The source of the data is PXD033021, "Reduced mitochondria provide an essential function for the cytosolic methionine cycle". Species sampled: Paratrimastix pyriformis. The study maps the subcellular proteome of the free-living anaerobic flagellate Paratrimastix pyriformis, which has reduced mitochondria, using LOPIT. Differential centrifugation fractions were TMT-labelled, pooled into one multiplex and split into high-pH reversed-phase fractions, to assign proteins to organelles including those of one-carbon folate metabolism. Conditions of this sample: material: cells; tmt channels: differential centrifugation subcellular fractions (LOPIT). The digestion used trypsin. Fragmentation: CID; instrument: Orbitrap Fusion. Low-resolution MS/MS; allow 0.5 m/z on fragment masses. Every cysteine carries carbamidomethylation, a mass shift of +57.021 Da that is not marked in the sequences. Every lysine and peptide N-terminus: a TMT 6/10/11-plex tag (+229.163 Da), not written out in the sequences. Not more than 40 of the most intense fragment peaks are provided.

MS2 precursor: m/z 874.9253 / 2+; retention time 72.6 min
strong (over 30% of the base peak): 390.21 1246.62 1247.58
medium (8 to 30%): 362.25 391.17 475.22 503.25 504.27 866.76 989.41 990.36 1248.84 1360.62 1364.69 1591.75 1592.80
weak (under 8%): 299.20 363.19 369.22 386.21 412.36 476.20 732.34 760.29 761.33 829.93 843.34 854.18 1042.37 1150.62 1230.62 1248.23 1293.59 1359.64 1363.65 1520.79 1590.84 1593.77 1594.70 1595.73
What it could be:
- CIPCPANSYAPNR (90%)
Monoisotopic mass: 1747.8337 Da | Matched intensity: 50% | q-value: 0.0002 | From protein: Leucine rich repeat domain protein (PAPYR_1055, A0ABQ8V017) | Residues: 285-297 | Neutral mass: 1747.836 Da
Ions assigned:
| m/z | ion |
|---|---|
| 362.25 | a1 |
| 369.22 | y3-17 |
| 386.21 | y3 |
| 390.21 | b1 |
| 391.17 | b1 isotope |
| 475.22 | a2 |
| 503.25 | b2 |
| 504.27 | b2 isotope |
| 732.34 | a4 |
| 760.29 | b4 |
| 866.76 | precursor-17^2+ |
| 989.41 | y9 |
| 1042.37 | b7 |
| 1246.62 | y11 |
| 1359.64 | y12 |
| 1363.65 | b10 |